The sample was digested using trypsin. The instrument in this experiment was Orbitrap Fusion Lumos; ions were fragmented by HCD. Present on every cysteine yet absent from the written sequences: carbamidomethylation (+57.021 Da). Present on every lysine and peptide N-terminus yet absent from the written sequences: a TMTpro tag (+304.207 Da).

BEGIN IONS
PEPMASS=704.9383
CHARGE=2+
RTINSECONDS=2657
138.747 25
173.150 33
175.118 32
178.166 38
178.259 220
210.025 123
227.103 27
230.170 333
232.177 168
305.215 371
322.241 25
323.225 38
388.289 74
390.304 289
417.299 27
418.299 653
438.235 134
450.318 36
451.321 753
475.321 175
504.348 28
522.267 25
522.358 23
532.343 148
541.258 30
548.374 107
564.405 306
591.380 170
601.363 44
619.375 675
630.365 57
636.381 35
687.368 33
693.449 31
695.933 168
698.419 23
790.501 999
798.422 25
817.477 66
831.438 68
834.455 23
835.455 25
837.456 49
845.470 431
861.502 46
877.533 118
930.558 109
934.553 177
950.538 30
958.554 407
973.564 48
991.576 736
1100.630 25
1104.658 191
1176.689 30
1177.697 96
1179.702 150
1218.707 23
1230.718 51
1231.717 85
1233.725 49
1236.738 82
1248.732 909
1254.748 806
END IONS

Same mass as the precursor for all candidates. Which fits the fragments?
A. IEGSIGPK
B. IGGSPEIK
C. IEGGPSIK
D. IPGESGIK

B = IGGSPEIK.

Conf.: very strong
Ion assignments: 790.50 -> y4 | 451.32 -> y1 | 991.58 -> y7 | 619.38 -> b4 | 418.30 -> b1 | 845.47 -> b6 | 958.55 -> b7 | 305.22 -> intact tag | 564.41 -> y2 | 390.30 -> a1 | 934.55 -> y6 | 475.32 -> b2 | 591.38 -> a4 | 695.93 -> precursor-H2O(2+) | 532.34 -> b3 | 877.53 -> y5 | 930.56 -> a7 | 817.48 -> a6 | 973.56 -> y7-H2O | 601.36 -> b4-H2O | 693.45 -> y3 | 504.35 -> a3 | 227.10 -> PE internal | 698.42 -> b5-H2O